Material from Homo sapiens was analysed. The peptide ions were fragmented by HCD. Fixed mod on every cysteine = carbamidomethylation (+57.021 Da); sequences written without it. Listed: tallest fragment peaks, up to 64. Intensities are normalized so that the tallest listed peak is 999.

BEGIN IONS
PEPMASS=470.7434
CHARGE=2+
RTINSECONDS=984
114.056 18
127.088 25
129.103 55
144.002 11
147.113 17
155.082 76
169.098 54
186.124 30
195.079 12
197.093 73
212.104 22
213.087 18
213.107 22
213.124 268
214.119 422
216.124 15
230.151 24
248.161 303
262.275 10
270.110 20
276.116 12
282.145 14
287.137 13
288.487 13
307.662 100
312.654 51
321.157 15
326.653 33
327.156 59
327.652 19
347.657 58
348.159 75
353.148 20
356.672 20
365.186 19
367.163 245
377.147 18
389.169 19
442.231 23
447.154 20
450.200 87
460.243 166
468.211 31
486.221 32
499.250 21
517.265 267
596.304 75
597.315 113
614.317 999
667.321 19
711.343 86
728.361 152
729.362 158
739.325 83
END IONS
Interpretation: (ac)-AVNPGPDTK
Estimated probability: 99%
Modifications: acetylation on the N-terminus
Monoisotopic mass: 939.4662 Da
Precursor error: +6.5 ppm
Bonds covered: 7 of 8
Taxon: Homo sapiens
Observed mass: 939.472 Da
Order not shown by the fragments: P6-D7
Annotated peaks: 147.113: y1, 248.161: y2, 460.243: y4, 517.265: y5, 614.317: y6, 307.662: y6²⁺, 728.361: y7, 114.056: b1, 213.124: b2, 129.103: y1-H2O, 230.151: y2-H2O, 442.231: y4-H2O, 499.250: y5-H2O, 596.304: y6-H2O, 127.088: int(PG-CO), 155.082: int(PG), 186.124: int(VN-CO), 212.104: int(NP), 213.087: int(PD), 214.119: int(VN), 270.110: int(GPD), 367.163: int(PGPD), 468.211: int(PGPDT)